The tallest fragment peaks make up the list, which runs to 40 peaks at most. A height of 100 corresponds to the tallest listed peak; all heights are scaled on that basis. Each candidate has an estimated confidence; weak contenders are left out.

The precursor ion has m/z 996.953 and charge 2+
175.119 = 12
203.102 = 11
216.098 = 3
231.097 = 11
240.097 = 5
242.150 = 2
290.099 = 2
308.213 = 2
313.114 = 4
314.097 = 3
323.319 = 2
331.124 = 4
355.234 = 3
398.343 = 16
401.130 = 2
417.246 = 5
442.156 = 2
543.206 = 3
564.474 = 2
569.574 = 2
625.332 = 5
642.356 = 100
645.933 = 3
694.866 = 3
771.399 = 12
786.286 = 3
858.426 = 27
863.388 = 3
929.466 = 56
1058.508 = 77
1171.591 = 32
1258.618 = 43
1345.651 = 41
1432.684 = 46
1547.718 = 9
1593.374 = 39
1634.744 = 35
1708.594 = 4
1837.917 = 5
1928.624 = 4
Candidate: TEQSDSSSLEASEPQLER [99%]
Formula: C79H129N23O37; Cleavages seen: 14 of 17
Marked peaks: 175.119: y1, 203.102: a2, 216.098: internal QS, 231.097: b2, 242.150: internal QL, 290.099: internal SDS, 313.114: internal QSD-H2O, 331.124: internal QSD, 417.246: y3, 543.206: b5-H2O, 625.332: y5-NH3, 642.356: y5, 771.399: y6, 858.426: y7, 929.466: y8, 1058.508: y9, 1171.591: y10, 1258.618: y11, 1345.651: y12, 1432.684: y13, 1547.718: y14, 1634.744: y15

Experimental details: The biological source of the sample is Schistosoma mansoni. The sample: material: esophageal fragment of adult worm; time: adult, 45 days after mouse infection. Digest: trypsin. Analysis was carried out on Q Exactive HF.